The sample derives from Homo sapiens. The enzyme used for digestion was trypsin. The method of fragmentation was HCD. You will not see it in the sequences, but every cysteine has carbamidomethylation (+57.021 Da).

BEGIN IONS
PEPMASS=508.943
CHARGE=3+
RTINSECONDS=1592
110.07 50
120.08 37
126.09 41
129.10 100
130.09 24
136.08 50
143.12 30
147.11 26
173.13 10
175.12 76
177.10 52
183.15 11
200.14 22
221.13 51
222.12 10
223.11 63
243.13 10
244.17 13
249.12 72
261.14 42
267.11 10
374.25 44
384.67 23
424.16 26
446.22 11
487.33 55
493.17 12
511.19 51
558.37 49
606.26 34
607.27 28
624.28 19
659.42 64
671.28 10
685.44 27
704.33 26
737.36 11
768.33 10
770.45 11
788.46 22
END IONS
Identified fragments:
* 110.07 = imm. H
* 175.12 = y1
* 200.14 = AK internal
* 243.13 = LE internal
* 244.17 = y4²⁺
* 374.25 = y3
* 424.16 = b3
* 487.33 = y4
* 493.17 = b4-H2O
* 511.19 = b4
* 558.37 = y5
* 606.26 = b5-H2O
* 624.28 = b5
* 659.42 = y6
* 737.36 = b6
* 770.45 = y7-H2O
* 788.46 = y7
Likeliest peptide: (carb)-EHNSILETALAKR [99%]
Elemental formula: C64H109N21O22 | Bond coverage: 9 of 12 | Species: Homo sapiens | Precursor neutral mass: 1523.807 Da